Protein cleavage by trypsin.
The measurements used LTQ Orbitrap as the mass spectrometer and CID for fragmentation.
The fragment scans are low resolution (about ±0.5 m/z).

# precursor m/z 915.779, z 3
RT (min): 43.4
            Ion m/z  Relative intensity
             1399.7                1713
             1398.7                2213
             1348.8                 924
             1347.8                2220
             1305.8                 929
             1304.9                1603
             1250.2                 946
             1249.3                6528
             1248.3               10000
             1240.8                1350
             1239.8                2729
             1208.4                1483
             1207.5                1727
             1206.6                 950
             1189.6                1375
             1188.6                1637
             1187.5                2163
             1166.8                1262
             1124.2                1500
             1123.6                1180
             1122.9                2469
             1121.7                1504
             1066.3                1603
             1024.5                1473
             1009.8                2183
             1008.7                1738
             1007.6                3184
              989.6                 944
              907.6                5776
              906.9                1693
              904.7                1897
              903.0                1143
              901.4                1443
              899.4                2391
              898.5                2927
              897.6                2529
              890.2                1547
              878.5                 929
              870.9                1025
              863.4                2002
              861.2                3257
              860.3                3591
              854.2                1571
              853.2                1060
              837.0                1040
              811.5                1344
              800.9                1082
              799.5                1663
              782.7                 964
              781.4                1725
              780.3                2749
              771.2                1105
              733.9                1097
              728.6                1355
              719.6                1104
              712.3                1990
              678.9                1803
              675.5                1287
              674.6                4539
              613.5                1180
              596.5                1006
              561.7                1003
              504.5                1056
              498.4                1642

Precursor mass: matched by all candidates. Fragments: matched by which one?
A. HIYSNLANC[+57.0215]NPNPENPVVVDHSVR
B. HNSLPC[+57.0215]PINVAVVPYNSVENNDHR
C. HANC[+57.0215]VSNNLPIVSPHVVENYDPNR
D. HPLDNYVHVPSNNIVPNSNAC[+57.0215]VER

HIYSNLANC[+57.0215]NPNPENPVVVDHSVR, candidate A. Count the b and y ions that match: 24 for A, 1 for B, 4 for C and 3 for D.

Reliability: almost certain, 99%
Annotated peaks:
y4 498.4
y9 2+ 504.5
y5 613.5
y12 2+ 674.6
y6 712.3
b6 728.6
y14 2+ 780.3
b7 799.5
y7 811.5
y15 2+ 837.0
y9 1007.6
y9 M+1 1008.7
y18 2+ 1009.8
y19 2+ 1066.3
y10 1121.7
y21 2+ 1166.8
b10 1187.5
b10 M+1 1188.6
y22 2+ 1248.3
y23 2+ 1304.9
y12 1347.8
y12 M+1 1348.8
b12 1398.7
b12 M+1 1399.7